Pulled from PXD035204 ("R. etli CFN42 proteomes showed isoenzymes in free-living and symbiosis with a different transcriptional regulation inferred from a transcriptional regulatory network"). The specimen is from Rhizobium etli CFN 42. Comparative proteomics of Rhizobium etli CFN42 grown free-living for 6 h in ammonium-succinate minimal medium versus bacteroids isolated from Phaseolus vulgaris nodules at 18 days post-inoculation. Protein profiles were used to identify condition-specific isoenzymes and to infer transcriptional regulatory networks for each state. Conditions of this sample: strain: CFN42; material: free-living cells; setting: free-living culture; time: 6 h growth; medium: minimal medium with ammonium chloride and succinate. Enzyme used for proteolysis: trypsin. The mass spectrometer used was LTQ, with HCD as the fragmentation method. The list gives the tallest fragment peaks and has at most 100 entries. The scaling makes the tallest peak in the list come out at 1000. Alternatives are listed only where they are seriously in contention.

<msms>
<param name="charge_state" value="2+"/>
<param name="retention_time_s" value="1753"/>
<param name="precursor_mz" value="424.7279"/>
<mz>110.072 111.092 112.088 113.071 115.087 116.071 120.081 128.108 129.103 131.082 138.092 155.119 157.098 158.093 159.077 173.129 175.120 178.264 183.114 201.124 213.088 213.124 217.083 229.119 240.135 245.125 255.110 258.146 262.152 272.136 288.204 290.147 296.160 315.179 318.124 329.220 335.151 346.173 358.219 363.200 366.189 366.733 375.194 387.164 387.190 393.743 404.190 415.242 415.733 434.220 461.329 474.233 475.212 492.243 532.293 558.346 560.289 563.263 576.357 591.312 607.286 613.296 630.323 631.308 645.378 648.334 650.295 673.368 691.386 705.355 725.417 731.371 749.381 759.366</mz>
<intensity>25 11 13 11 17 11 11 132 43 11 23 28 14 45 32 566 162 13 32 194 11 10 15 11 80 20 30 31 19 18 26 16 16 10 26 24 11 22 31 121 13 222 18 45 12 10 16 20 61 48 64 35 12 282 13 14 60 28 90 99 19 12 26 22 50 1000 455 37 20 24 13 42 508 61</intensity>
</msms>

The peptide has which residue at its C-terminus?
R = arginine.

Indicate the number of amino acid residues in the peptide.
A total of 8 residues.

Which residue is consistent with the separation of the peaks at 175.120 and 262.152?
Observed 87.032, residue mass 87.032, matched to serine (S).

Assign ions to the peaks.
- 175.120: y1 +R
- 262.152: y2 +S
- 363.200: y3 +T
- 492.243: y4 +E
- 591.312: y5 +V
- 296.160: y5²⁺
- 648.334: y6 +G
- 749.381: y7 +T
- 375.194: y7²⁺
- 201.124: b2 +VT
- 258.146: b3 +G
- 158.093: y1-NH3
- 245.125: y2-NH3
- 346.173: y3-NH3
- 474.233: y4-H2O
- 475.212: y4-NH3
- 630.323: y6-H2O
- 631.308: y6-NH3
- 731.371: y7-H2O
- 366.189: y7-H2O²⁺
- 183.114: b2-H2O
- 240.135: b3-H2O
- 173.129: a2
- 129.103: internal GV-CO
- 131.082: internal TG-CO
- 157.098: internal GV
- 159.077: internal TG
- 229.119: internal VE
- 387.190: internal TGVE
- 112.088: imm(R-NH3)

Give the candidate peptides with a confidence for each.
VTGVETSR
Probability correct: 0.99
Close rivals: none in contention

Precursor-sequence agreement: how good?
theoretical_mz=424.7272; error=+1.5 ppm.

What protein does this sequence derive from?
Sarcosine oxidase subunit beta (soxBch, Q2K478), residues 219 to 226 (shared; other genes: 1).

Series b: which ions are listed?
b2 and b3.